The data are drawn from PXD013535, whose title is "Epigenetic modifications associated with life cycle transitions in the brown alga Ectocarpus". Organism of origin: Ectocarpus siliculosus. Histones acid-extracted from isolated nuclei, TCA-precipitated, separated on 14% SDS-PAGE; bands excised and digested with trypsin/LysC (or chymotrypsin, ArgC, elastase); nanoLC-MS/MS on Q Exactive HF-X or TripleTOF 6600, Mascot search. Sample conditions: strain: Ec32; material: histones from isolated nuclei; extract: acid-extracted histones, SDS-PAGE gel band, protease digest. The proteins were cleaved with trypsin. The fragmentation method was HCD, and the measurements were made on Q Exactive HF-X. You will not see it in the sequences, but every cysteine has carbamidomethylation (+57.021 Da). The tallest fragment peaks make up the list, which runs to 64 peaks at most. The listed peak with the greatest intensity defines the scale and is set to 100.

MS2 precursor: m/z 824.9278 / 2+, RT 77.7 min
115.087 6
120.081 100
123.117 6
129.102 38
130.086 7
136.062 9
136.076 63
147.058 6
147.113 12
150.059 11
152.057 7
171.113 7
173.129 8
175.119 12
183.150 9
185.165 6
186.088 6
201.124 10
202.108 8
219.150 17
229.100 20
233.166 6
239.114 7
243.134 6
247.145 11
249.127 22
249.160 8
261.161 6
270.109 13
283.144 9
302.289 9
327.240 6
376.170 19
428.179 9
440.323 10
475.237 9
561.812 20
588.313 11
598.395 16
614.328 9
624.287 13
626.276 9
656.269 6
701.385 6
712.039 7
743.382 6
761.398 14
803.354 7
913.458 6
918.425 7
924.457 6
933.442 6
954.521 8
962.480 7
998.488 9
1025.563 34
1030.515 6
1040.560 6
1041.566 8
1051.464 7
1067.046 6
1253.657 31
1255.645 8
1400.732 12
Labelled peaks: 150.059 (y1) | 249.127 (y2) | 624.287 (y5) | 1051.464 (y10) | 327.240 (b3) | 440.323 (b4) | 598.395 (b6) | 954.521 (b10) | 1025.563 (b11) | 561.812 (b12++) | 1253.657 (b13) | 1400.732 (b14) | 376.170 (int. PMF) | 428.179 (int. PSGDA) | 475.237 (int. PMFV) | 120.081 (imm(F))
Leading candidate: KVVISAPSGDAPMFVM, 99%
Modifications: none | Formula: C74H121N17O21S2 | Explained intensity: 40% | Bonds covered: 9 of 15 | Measured neutral mass: 1647.841 Da | Peptide ends: one end was not made by the enzyme